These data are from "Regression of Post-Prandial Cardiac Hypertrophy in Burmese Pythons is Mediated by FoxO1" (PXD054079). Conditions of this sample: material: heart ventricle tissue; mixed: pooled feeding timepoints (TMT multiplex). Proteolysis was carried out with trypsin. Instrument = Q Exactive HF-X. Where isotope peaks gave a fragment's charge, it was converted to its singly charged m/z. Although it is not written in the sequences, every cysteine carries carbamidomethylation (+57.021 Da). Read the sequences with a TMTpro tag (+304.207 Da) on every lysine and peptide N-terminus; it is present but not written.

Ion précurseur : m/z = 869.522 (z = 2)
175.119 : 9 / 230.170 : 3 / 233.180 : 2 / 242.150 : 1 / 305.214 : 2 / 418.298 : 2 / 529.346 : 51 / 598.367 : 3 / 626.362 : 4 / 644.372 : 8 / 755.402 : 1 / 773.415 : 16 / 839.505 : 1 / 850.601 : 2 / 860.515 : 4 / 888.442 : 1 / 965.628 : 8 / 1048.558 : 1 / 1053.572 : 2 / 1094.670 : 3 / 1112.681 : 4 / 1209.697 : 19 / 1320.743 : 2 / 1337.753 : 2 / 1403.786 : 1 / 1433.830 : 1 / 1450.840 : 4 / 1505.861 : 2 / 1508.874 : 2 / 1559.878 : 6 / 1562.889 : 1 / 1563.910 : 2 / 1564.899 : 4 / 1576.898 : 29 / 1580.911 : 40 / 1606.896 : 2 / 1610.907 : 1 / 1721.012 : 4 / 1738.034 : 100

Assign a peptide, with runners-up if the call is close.
* LKDEN(+0.98)GALIR [very strong, 99%]

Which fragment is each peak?
175.119: y_1 | 529.346: y_5 | 644.372: y_6 | 773.415: y_7 | 888.442: y_8 | 1320.743: y_9 | 418.298: b_1 | 850.601: b_2 | 965.628: b_3 | 1094.670: b_4 | 1209.697: b_5 | 1337.753: b_7 | 1450.840: b_8 | 1563.910: b_9 | 755.402: y_7-18 | 860.515: p-18^2+ | 1738.034: p | 242.150: internal-GAL | 305.214: cleaved tag

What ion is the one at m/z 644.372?
m/z: 644.372 | Ion: y_6 | Description: the last 6 residues (NGALIR), charge 1+

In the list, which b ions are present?
b1, b2, b3, b4, b5, b7, b8 and b9.

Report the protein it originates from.
Protein phosphatase 1 regulatory subunit (PPP1R12A, A0A9F5JCV6), residues 1045 to 1054; the same sequence is also encoded elsewhere (other genes: 1).

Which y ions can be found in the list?
y1, y5, y6, y7, y8 and y9.